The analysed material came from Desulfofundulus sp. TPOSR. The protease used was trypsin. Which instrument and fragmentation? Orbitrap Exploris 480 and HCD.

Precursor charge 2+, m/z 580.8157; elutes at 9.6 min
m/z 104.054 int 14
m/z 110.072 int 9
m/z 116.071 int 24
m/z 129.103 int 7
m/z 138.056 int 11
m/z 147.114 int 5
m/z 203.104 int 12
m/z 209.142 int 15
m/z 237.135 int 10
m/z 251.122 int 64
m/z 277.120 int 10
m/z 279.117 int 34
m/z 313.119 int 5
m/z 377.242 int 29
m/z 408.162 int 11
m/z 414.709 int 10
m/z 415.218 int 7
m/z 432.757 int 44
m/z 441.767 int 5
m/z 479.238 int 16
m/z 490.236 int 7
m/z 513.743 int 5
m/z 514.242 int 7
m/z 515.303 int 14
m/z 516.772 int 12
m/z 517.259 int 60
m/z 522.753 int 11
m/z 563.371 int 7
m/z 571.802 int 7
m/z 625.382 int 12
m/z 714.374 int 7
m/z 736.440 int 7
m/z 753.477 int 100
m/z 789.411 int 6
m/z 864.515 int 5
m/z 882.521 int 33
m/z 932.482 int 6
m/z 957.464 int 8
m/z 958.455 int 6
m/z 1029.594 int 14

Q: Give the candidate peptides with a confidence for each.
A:
1. MFEPKRPQK [0.90]

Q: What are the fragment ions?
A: 104.054 Imm-M; 129.103 y1-H2O; 147.114 y1; 251.122 a2; 277.120 internal FE; 279.117 b2; 377.242 y6 2+; 408.162 b3; 432.757 y7-H2O 2+; 441.767 y7 2+; 515.303 y8 2+; 753.477 y6; 789.411 b6; 864.515 y7-H2O; 882.521 y7; 1029.594 y8

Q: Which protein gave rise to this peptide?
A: Dissimilatory sulfite reductase alpha subunit (SAMN02745219_00872, A0A1M6D9M2, Desulfofundulus thermosubterraneus), residues 1 to 9.

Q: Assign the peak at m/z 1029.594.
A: The peak at m/z 1029.594 comes from y8, that is, the last 8 residues (FEPKRPQK), charge 1+.

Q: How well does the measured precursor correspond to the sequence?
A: The calculated value is m/z 580.8159, and the resulting error is -0.3 ppm.